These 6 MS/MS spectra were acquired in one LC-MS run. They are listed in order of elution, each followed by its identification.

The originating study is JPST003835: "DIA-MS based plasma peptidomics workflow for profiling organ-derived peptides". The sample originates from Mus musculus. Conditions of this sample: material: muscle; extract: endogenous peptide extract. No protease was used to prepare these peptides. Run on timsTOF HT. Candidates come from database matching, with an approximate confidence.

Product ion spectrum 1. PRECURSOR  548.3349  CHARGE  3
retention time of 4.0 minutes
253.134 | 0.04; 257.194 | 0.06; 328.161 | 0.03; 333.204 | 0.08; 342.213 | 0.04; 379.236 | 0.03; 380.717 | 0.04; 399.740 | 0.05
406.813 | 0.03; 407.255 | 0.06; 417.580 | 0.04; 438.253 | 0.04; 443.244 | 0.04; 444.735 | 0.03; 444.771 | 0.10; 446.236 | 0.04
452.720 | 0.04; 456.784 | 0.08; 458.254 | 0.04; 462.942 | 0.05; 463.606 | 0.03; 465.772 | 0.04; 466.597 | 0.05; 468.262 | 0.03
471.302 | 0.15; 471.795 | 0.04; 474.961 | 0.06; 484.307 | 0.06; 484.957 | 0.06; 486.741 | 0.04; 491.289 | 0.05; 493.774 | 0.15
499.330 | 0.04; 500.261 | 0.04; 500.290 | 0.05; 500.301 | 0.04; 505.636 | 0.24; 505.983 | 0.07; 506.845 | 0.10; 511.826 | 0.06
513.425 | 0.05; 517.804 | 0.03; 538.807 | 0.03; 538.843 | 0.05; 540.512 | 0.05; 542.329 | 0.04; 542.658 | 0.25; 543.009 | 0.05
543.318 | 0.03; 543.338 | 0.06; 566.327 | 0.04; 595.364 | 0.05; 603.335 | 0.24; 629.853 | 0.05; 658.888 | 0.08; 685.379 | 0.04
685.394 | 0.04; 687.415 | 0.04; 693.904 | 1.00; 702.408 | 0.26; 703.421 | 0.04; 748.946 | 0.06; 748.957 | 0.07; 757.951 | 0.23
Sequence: KKAGATAKGKVGGRWK, fairly confident, 90%
PTMs: none; Order not shown by the fragments: A3-G9, G12-W15
Peak annotations:
253.134 | 0.04 (?); 257.194 | 0.06 (b2); 328.161 | 0.03 (?); 333.204 | 0.08 (?); 342.213 | 0.04 (int(GKVG)); 379.236 | 0.03 (?); 380.717 | 0.04 (?); 399.740 | 0.05 (?)
406.813 | 0.03 (?); 407.255 | 0.06 (b9 2+); 417.580 | 0.04 (?); 438.253 | 0.04 (?); 443.244 | 0.04 (?); 444.735 | 0.03 (?); 444.771 | 0.10 (?); 446.236 | 0.04 (?)
452.720 | 0.04 (?); 456.784 | 0.08 (?); 458.254 | 0.04 (?); 462.942 | 0.05 (y14 3+); 463.606 | 0.03 (?); 465.772 | 0.04 (?); 466.597 | 0.05 (?); 468.262 | 0.03 (?)
471.302 | 0.15 (b10 2+); 471.795 | 0.04 (?); 474.961 | 0.06 (?); 484.307 | 0.06 (?); 484.957 | 0.06 (?); 486.741 | 0.04 (?); 491.289 | 0.05 (?); 493.774 | 0.15 (?)
499.330 | 0.04 (?); 500.261 | 0.04 (?); 500.290 | 0.05 (?); 500.301 | 0.04 (?); 505.636 | 0.24 (y15 3+); 505.983 | 0.07 (?); 506.845 | 0.10 (?); 511.826 | 0.06 (b11-H2O 2+)
513.425 | 0.05 (?); 517.804 | 0.03 (?); 538.807 | 0.03 (?); 538.843 | 0.05 (?); 540.512 | 0.05 (?); 542.329 | 0.04 (precursor-H2O 3+); 542.658 | 0.25 (precursor-NH3 3+); 543.009 | 0.05 (?)
543.318 | 0.03 (?); 543.338 | 0.06 (?); 566.327 | 0.04 (?); 595.364 | 0.05 (?); 603.335 | 0.24 (y5); 629.853 | 0.05 (?); 658.888 | 0.08 (?); 685.379 | 0.04 (y6-NH3)
685.394 | 0.04 (y14-NH3 2+); 687.415 | 0.04 (?); 693.904 | 1.00 (y14 2+); 702.408 | 0.26 (y6); 703.421 | 0.04 (?); 748.946 | 0.06 (b15 2+); 748.957 | 0.07 (?); 757.951 | 0.23 (y15 2+)

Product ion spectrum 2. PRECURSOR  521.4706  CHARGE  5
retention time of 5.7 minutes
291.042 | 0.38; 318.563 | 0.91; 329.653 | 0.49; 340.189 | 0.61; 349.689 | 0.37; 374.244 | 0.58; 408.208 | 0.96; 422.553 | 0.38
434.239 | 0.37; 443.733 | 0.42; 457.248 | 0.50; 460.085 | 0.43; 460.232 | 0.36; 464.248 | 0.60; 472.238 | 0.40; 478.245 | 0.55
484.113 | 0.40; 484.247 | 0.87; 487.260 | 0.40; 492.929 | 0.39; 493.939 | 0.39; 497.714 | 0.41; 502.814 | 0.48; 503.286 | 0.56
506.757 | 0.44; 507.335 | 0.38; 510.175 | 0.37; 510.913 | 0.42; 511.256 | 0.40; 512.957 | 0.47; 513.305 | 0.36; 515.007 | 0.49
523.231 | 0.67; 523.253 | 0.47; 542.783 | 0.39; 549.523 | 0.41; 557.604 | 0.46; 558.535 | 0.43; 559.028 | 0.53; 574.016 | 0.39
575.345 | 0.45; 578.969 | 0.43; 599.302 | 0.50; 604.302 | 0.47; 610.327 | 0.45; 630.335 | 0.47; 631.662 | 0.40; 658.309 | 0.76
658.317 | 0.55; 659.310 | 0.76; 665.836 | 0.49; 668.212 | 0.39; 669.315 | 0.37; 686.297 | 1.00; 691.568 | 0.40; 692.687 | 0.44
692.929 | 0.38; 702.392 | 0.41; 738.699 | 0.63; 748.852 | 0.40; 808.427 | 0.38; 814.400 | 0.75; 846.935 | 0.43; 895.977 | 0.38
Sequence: DRHGGYKPTDKHKTDLNHENLK, fairly confident, 90%
PTMs: none; Order not shown by the fragments: D1-G5, K11-D15, L16-H18, N20-K22
Peak annotations:
291.042 | 0.38 (?); 318.563 | 0.91 (?); 329.653 | 0.49 (?); 340.189 | 0.61 (?); 349.689 | 0.37 (?); 374.244 | 0.58 (y3); 408.208 | 0.96 (?); 422.553 | 0.38 (?)
434.239 | 0.37 (y7 2+); 443.733 | 0.42 (?); 457.248 | 0.50 (?); 460.085 | 0.43 (?); 460.232 | 0.36 (?); 464.248 | 0.60 (?); 472.238 | 0.40 (?); 478.245 | 0.55 (?)
484.113 | 0.40 (?); 484.247 | 0.87 (?); 487.260 | 0.40 (?); 492.929 | 0.39 (y12 3+); 493.939 | 0.39 (?); 497.714 | 0.41 (?); 502.814 | 0.48 (?); 503.286 | 0.56 (y4)
506.757 | 0.44 (b9 2+); 507.335 | 0.38 (?); 510.175 | 0.37 (?); 510.913 | 0.42 (?); 511.256 | 0.40 (?); 512.957 | 0.47 (?); 513.305 | 0.36 (?); 515.007 | 0.49 (?)
523.231 | 0.67 (b5); 523.253 | 0.47 (?); 542.783 | 0.39 (?); 549.523 | 0.41 (?); 557.604 | 0.46 (?); 558.535 | 0.43 (?); 559.028 | 0.53 (?); 574.016 | 0.39 (?)
575.345 | 0.45 (?); 578.969 | 0.43 (?); 599.302 | 0.50 (?); 604.302 | 0.47 (?); 610.327 | 0.45 (?); 630.335 | 0.47 (?); 631.662 | 0.40 (?); 658.309 | 0.76 (a6)
658.317 | 0.55 (?); 659.310 | 0.76 (?); 665.836 | 0.49 (y11-H2O 2+); 668.212 | 0.39 (?); 669.315 | 0.37 (?); 686.297 | 1.00 (b6); 691.568 | 0.40 (?); 692.687 | 0.44 (?)
692.929 | 0.38 (?); 702.392 | 0.41 (?); 738.699 | 0.63 (?); 748.852 | 0.40 (?); 808.427 | 0.38 (?); 814.400 | 0.75 (b7); 846.935 | 0.43 (y14 2+); 895.977 | 0.38 (?)

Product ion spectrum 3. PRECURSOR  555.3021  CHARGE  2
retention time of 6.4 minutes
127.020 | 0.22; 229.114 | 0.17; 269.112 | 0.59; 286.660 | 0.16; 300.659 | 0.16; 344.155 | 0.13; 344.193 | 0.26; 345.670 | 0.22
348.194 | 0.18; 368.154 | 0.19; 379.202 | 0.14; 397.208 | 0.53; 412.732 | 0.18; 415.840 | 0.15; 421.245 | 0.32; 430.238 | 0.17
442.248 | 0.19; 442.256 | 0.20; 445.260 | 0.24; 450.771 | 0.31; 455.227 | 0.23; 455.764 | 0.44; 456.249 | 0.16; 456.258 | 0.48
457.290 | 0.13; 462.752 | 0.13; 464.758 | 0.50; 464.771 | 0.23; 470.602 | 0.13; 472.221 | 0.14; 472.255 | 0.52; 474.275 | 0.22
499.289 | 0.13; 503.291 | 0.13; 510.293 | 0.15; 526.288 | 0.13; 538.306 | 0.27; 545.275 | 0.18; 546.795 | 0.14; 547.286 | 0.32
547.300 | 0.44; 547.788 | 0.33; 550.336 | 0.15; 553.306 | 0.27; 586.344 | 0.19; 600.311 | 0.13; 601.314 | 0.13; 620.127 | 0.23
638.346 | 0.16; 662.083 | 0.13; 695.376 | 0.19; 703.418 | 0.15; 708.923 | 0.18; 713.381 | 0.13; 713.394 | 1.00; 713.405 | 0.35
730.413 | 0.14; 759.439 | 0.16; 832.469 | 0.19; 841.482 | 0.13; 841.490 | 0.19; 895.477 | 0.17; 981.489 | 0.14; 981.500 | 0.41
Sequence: KSQGAQLKSY, confident, 99%
PTMs: none; Order not shown by the fragments: S2-Q3, G4-A5, S9-Y10
Peak annotations:
127.020 | 0.22 (?); 229.114 | 0.17 (?); 269.112 | 0.59 (y2); 286.660 | 0.16 (?); 300.659 | 0.16 (b6 2+); 344.155 | 0.13 (int(SQGA)); 344.193 | 0.26 (b3); 345.670 | 0.22 (?)
348.194 | 0.18 (b7-H2O 2+); 368.154 | 0.19 (?); 379.202 | 0.14 (y3-H2O); 397.208 | 0.53 (y3); 412.732 | 0.18 (b8-NH3 2+); 415.840 | 0.15 (?); 421.245 | 0.32 (b8 2+); 430.238 | 0.17 (?)
442.248 | 0.19 (?); 442.256 | 0.20 (?); 445.260 | 0.24 (?); 450.771 | 0.31 (?); 455.227 | 0.23 (b5-NH3); 455.764 | 0.44 (b9-H2O 2+); 456.249 | 0.16 (b9-NH3 2+); 456.258 | 0.48 (?)
457.290 | 0.13 (?); 462.752 | 0.13 (?); 464.758 | 0.50 (?); 464.771 | 0.23 (?); 470.602 | 0.13 (?); 472.221 | 0.14 (?); 472.255 | 0.52 (b5); 474.275 | 0.22 (?)
499.289 | 0.13 (?); 503.291 | 0.13 (?); 510.293 | 0.15 (y4); 526.288 | 0.13 (?); 538.306 | 0.27 (?); 545.275 | 0.18 (?); 546.795 | 0.14 (?); 547.286 | 0.32 (?)
547.300 | 0.44 (?); 547.788 | 0.33 (?); 550.336 | 0.15 (?); 553.306 | 0.27 (?); 586.344 | 0.19 (?); 600.311 | 0.13 (b6); 601.314 | 0.13 (?); 620.127 | 0.23 (?)
638.346 | 0.16 (y5); 662.083 | 0.13 (?); 695.376 | 0.19 (?); 703.418 | 0.15 (?); 708.923 | 0.18 (?); 713.381 | 0.13 (?); 713.394 | 1.00 (b7); 713.405 | 0.35 (?)
730.413 | 0.14 (?); 759.439 | 0.16 (?); 832.469 | 0.19 (?); 841.482 | 0.13 (?); 841.490 | 0.19 (b8); 895.477 | 0.17 (?); 981.489 | 0.14 (?); 981.500 | 0.41 (y9)

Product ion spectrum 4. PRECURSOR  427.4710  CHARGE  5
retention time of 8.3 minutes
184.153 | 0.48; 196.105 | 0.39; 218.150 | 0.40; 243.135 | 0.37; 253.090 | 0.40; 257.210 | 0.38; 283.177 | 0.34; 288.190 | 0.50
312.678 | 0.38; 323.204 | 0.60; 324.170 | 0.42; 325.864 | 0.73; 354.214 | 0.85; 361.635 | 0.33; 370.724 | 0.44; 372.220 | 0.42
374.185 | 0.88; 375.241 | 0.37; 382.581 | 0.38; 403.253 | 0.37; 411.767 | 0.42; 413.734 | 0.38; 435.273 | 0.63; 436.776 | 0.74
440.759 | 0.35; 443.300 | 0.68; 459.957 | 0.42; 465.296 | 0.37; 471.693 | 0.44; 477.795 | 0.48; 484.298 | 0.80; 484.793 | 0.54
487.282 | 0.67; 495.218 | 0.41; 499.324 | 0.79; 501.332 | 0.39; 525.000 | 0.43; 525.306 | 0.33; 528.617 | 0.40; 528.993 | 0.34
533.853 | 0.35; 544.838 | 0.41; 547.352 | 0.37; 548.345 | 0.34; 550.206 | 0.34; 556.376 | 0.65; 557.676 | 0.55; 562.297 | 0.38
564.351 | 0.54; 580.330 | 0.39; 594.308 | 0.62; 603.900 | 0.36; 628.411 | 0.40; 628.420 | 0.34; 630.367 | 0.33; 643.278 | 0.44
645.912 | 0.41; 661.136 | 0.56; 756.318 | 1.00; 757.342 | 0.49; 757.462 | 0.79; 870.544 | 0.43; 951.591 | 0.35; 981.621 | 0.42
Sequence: GLKLRGKDIGKPIEKGPKAK, fairly confident, 90%
PTMs: none; Order not shown by the fragments: G1-I9, K15-G16, P17-K18, A19-K20
Peak annotations:
184.153 | 0.48 (?); 196.105 | 0.39 (?); 218.150 | 0.40 (y2); 243.135 | 0.37 (?); 253.090 | 0.40 (?); 257.210 | 0.38 (?); 283.177 | 0.34 (?); 288.190 | 0.50 (?)
312.678 | 0.38 (?); 323.204 | 0.60 (y9 3+); 324.170 | 0.42 (?); 325.864 | 0.73 (?); 354.214 | 0.85 (?); 361.635 | 0.33 (?); 370.724 | 0.44 (y7-NH3 2+); 372.220 | 0.42 (?)
374.185 | 0.88 (?); 375.241 | 0.37 (?); 382.581 | 0.38 (?); 403.253 | 0.37 (?); 411.767 | 0.42 (?); 413.734 | 0.38 (?); 435.273 | 0.63 (?); 436.776 | 0.74 (?)
440.759 | 0.35 (?); 443.300 | 0.68 (y4); 459.957 | 0.42 (?); 465.296 | 0.37 (?); 471.693 | 0.44 (?); 477.795 | 0.48 (?); 484.298 | 0.80 (y9 2+); 484.793 | 0.54 (?)
487.282 | 0.67 (?); 495.218 | 0.41 (?); 499.324 | 0.79 (?); 501.332 | 0.39 (?); 525.000 | 0.43 (?); 525.306 | 0.33 (?); 528.617 | 0.40 (?); 528.993 | 0.34 (?)
533.853 | 0.35 (?); 544.838 | 0.41 (?); 547.352 | 0.37 (?); 548.345 | 0.34 (y10 2+); 550.206 | 0.34 (?); 556.376 | 0.65 (?); 557.676 | 0.55 (?); 562.297 | 0.38 (?)
564.351 | 0.54 (b16 3+); 580.330 | 0.39 (?); 594.308 | 0.62 (?); 603.900 | 0.36 (?); 628.411 | 0.40 (y6); 628.420 | 0.34 (?); 630.367 | 0.33 (?); 643.278 | 0.44 (?)
645.912 | 0.41 (?); 661.136 | 0.56 (?); 756.318 | 1.00 (?); 757.342 | 0.49 (?); 757.462 | 0.79 (y7); 870.544 | 0.43 (y8); 951.591 | 0.35 (?); 981.621 | 0.42 (b9)

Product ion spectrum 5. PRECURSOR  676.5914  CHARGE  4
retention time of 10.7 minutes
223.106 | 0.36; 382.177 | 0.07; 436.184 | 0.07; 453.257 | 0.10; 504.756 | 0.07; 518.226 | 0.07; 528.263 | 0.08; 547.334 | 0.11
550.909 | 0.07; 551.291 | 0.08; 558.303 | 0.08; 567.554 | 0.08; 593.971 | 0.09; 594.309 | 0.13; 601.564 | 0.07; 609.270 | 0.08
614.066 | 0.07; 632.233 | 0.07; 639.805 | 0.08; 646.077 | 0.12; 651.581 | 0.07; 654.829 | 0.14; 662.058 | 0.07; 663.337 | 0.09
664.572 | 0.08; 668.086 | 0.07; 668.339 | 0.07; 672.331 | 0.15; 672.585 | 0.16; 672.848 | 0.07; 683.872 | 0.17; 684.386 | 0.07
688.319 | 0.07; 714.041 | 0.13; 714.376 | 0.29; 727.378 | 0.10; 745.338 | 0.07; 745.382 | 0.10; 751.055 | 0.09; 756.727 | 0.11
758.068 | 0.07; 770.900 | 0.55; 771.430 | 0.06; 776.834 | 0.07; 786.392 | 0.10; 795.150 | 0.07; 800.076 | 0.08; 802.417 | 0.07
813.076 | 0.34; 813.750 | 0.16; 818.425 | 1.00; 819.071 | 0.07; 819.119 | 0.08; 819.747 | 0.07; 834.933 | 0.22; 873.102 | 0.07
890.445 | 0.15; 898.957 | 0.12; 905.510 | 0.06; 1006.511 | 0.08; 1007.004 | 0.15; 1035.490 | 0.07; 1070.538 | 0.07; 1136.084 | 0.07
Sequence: SYGQQKSQQQSSFSQVKSQSSQLK, fairly confident, 90%
PTMs: none; Order not shown by the fragments: G3-Q4, S7-Q8, F13-V16, K17-K24
Peak annotations:
223.106 | 0.36 (a2); 382.177 | 0.07 (?); 436.184 | 0.07 (b4); 453.257 | 0.10 (y8 2+); 504.756 | 0.07 (?); 518.226 | 0.07 (?); 528.263 | 0.08 (?); 547.334 | 0.11 (?)
550.909 | 0.07 (?); 551.291 | 0.08 (?); 558.303 | 0.08 (y10-NH3 2+); 567.554 | 0.08 (?); 593.971 | 0.09 (?); 594.309 | 0.13 (?); 601.564 | 0.07 (?); 609.270 | 0.08 (?)
614.066 | 0.07 (y22 4+); 632.233 | 0.07 (?); 639.805 | 0.08 (?); 646.077 | 0.12 (?); 651.581 | 0.07 (?); 654.829 | 0.14 (y23 4+); 662.058 | 0.07 (?); 663.337 | 0.09 (?)
664.572 | 0.08 (?); 668.086 | 0.07 (?); 668.339 | 0.07 (?); 672.331 | 0.15 (precursor-NH3 4+); 672.585 | 0.16 (precursor-NH3 4+ iso1); 672.848 | 0.07 (?); 683.872 | 0.17 (y12 2+); 684.386 | 0.07 (?)
688.319 | 0.07 (?); 714.041 | 0.13 (y19 3+); 714.376 | 0.29 (y19 3+ iso1); 727.378 | 0.10 (y13 2+); 745.338 | 0.07 (?); 745.382 | 0.10 (?); 751.055 | 0.09 (?); 756.727 | 0.11 (y20 3+)
758.068 | 0.07 (?); 770.900 | 0.55 (y14 2+); 771.430 | 0.06 (?); 776.834 | 0.07 (?); 786.392 | 0.10 (?); 795.150 | 0.07 (?); 800.076 | 0.08 (?); 802.417 | 0.07 (?)
813.076 | 0.34 (?); 813.750 | 0.16 (?); 818.425 | 1.00 (y22 3+); 819.071 | 0.07 (?); 819.119 | 0.08 (?); 819.747 | 0.07 (?); 834.933 | 0.22 (y15 2+); 873.102 | 0.07 (?)
890.445 | 0.15 (y16-NH3 2+); 898.957 | 0.12 (y16 2+); 905.510 | 0.06 (y8); 1006.511 | 0.08 (y18 2+); 1007.004 | 0.15 (y18 2+ iso1); 1035.490 | 0.07 (b9); 1070.538 | 0.07 (y19 2+); 1136.084 | 0.07 (?)

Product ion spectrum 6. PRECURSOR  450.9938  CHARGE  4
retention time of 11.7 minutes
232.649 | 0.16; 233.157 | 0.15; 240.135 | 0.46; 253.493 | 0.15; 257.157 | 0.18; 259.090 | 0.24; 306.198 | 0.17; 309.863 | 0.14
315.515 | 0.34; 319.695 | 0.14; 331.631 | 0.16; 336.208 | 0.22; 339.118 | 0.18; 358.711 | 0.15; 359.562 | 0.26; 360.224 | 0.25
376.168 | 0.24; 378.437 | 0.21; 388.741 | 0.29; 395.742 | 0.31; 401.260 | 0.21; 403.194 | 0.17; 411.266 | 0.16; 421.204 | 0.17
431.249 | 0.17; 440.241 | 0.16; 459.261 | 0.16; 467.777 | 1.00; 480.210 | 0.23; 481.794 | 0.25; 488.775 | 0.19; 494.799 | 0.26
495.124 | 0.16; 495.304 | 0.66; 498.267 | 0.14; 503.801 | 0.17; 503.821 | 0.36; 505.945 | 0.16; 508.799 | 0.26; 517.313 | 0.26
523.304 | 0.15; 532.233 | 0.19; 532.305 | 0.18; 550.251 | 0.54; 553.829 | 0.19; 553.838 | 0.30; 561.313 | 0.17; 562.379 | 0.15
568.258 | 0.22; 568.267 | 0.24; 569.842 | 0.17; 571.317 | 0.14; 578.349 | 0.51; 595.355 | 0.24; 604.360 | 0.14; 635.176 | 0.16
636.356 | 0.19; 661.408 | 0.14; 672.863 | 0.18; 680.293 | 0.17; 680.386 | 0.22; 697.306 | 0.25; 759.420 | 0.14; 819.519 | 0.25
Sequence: KQLHAKIDVAEEEKY, confident, 99%
PTMs: none; Order not shown by the fragments: K1-Q2, L3-A5, K6-I7, E12-Y15
Peak annotations:
232.649 | 0.16 (?); 233.157 | 0.15 (?); 240.135 | 0.46 (b2-NH3); 253.493 | 0.15 (?); 257.157 | 0.18 (b2); 259.090 | 0.24 (?); 306.198 | 0.17 (?); 309.863 | 0.14 (?)
315.515 | 0.34 (?); 319.695 | 0.14 (?); 331.631 | 0.16 (?); 336.208 | 0.22 (?); 339.118 | 0.18 (?); 358.711 | 0.15 (?); 359.562 | 0.26 (?); 360.224 | 0.25 (?)
376.168 | 0.24 (y6-NH3 2+); 378.437 | 0.21 (?); 388.741 | 0.29 (?); 395.742 | 0.31 (?); 401.260 | 0.21 (b7-H2O 2+); 403.194 | 0.17 (?); 411.266 | 0.16 (?); 421.204 | 0.17 (y3-H2O)
431.249 | 0.17 (?); 440.241 | 0.16 (?); 459.261 | 0.16 (b8-NH3 2+); 467.777 | 1.00 (b8 2+); 480.210 | 0.23 (?); 481.794 | 0.25 (?); 488.775 | 0.19 (?); 494.799 | 0.26 (?)
495.124 | 0.16 (?); 495.304 | 0.66 (?); 498.267 | 0.14 (?); 503.801 | 0.17 (?); 503.821 | 0.36 (?); 505.945 | 0.16 (?); 508.799 | 0.26 (b9-NH3 2+); 517.313 | 0.26 (b9 2+)
523.304 | 0.15 (?); 532.233 | 0.19 (?); 532.305 | 0.18 (?); 550.251 | 0.54 (y4-H2O); 553.829 | 0.19 (?); 553.838 | 0.30 (?); 561.313 | 0.17 (b5-NH3); 562.379 | 0.15 (?)
568.258 | 0.22 (y4); 568.267 | 0.24 (?); 569.842 | 0.17 (?); 571.317 | 0.14 (?); 578.349 | 0.51 (b5); 595.355 | 0.24 (?); 604.360 | 0.14 (?); 635.176 | 0.16 (?)
636.356 | 0.19 (?); 661.408 | 0.14 (?); 672.863 | 0.18 (b12-H2O 2+); 680.293 | 0.17 (?); 680.386 | 0.22 (?); 697.306 | 0.25 (y5); 759.420 | 0.14 (?); 819.519 | 0.25 (b7)